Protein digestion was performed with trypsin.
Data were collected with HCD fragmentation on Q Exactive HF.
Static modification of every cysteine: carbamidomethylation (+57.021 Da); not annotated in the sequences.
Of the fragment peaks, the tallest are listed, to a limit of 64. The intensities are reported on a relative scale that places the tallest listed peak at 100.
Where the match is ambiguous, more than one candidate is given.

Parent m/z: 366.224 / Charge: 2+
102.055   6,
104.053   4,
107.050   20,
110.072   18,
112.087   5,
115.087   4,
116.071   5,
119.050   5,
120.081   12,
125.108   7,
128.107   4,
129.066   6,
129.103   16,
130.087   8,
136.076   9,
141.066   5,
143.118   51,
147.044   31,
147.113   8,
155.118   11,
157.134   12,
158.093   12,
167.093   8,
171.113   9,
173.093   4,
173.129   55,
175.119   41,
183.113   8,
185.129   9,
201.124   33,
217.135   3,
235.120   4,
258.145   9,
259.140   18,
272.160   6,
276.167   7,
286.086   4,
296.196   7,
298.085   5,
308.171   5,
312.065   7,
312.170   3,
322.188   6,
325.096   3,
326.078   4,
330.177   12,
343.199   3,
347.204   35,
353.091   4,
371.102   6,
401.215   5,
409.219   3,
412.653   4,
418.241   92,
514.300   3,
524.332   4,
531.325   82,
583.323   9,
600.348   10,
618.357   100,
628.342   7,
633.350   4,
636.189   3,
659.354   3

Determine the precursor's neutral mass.
730.433 Da; that is (m/z − 1.00728) times 2.

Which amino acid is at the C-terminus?
R = arginine.

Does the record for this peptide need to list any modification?
The answer is no.

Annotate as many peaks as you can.
175.12 y1+ | 276.17 y2+ | 347.20 y3+ | 418.24 y4+ | 531.33 y5+ | 618.36 y6+ | 201.12 b2+ | 158.09 y1-NH3+ | 259.14 y2-NH3+ | 330.18 y3-NH3+ | 401.22 y4-NH3+ | 514.30 y5-NH3+ | 600.35 y6-H2O+ | 183.11 b2-H2O+ | 296.20 b3-H2O+ | 173.13 a2+ | 157.13 internal LA-CO | 173.09 internal AT | 185.13 internal LA | 272.16 internal SLA | 343.20 internal SLAA | 112.09 imm(R-NH3)

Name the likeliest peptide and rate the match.
LSLAATR 99%

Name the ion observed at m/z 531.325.
m/z 531.325 corresponds to y5+, i.e. the last 5 residues (LAATR), charge 1+.

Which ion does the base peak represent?
At m/z 618.357: y6+, corresponding to the last 6 residues (SLAATR), charge 1+.

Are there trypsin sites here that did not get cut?
Missed sites: 0.

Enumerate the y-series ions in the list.
y1, y2, y3, y4, y5 and y6.